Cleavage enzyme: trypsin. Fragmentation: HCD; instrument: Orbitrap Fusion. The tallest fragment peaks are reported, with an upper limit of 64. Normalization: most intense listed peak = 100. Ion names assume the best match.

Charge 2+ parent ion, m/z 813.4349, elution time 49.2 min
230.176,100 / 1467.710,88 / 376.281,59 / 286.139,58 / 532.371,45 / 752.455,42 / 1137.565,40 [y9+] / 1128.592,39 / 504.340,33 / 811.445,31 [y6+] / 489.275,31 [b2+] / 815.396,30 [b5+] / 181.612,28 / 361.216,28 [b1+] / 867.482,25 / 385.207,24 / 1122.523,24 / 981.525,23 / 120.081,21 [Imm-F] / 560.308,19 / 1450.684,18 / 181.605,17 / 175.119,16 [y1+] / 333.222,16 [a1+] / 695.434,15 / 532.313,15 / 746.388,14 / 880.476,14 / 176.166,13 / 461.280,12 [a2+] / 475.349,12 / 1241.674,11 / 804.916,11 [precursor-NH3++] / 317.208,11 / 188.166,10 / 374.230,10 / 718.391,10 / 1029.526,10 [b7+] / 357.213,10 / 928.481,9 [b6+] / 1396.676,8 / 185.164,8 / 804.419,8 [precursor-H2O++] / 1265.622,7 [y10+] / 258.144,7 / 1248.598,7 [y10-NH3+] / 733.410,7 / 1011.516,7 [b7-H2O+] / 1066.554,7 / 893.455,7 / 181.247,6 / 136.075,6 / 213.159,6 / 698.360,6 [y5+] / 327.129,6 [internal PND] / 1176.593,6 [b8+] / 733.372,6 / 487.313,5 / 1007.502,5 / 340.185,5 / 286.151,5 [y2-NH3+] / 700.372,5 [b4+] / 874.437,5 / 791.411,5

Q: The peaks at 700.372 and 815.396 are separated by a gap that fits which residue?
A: Observed 115.024, residue mass 115.027, matched to aspartate (D).

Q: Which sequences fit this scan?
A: (+229.16)-MQPNDITFFQR, 0.90

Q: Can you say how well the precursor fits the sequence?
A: Since the calculated m/z is 813.4190, the error works out to +19.5 ppm.